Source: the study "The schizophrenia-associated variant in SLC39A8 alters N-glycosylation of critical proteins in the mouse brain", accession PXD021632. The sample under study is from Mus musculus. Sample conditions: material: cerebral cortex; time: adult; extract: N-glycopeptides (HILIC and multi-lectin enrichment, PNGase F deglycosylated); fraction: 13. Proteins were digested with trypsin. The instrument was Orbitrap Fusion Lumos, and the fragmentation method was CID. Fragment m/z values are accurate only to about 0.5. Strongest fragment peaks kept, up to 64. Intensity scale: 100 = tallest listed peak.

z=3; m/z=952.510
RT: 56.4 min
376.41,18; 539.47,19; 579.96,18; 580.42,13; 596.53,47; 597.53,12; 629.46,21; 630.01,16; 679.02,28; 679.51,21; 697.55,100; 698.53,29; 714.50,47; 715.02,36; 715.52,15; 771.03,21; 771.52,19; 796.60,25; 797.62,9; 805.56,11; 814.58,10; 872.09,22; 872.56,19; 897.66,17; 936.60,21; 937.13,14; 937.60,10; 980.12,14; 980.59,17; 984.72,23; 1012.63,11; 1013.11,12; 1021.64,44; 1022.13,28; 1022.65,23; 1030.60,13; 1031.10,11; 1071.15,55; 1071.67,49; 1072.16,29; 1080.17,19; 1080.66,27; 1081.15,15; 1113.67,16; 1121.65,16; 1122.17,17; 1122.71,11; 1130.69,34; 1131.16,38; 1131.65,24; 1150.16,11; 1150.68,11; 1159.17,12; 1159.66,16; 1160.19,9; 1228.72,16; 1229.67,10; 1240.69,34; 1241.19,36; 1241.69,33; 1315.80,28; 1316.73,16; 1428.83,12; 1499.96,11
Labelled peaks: y1 +K[+229.1629] 376.41; y2 +Y 539.47; y3 +G 596.53; y4 +T 697.55; y5 +V 796.60; y6 +T 897.66; y7 +S 984.72; y8 +E 1113.67; y9 +N[+0.9840] 1228.72; y10 +S 1315.80; y11 +L 1428.83; y12 +A 1499.96; b6 1021.64; b7²⁺ +H 579.96; b8²⁺ +V 629.46; b9²⁺ +V 679.02; b10²⁺ +A 714.50; b11²⁺ +L 771.03; b12²⁺ +S 814.58; b13²⁺ +N[+0.9840] 872.09; b14²⁺ +E 936.60; b15²⁺ +S 980.12; b16²⁺ +T 1030.60; b17²⁺ +V 1080.17; b18²⁺ +T 1130.69; b19²⁺ +G 1159.17; b20²⁺ +Y 1240.69; b12-H2O²⁺ 805.56; b17-H2O²⁺ 1071.15; b18-H2O²⁺ 1121.65; b19-H2O²⁺ 1150.16; y3+i 597.53; y4+i 698.53; y5+i 797.62; y9+i 1229.67; y10+i 1316.73
Suggested sequence: [+229.1629]-YIITWDHVVALSN[+0.9840]ESTVTGYK[+229.1629]
Confidence: almost certain, 98%
Modifications: a TMT 6/10/11-plex tag on the N-terminus, deamidation on N13 and a TMT 6/10/11-plex tag on K21
Molecular formula: C126[13C]8H205N27[15N]2O39
Monoisotopic mass: 2854.5159 Da
Intensity explained: 60%
Bond coverage: 15 of 20
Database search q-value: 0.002
Species: Mus musculus
Precursor neutral mass: 2854.508 Da
Residues the ladder does not order: Y1-D6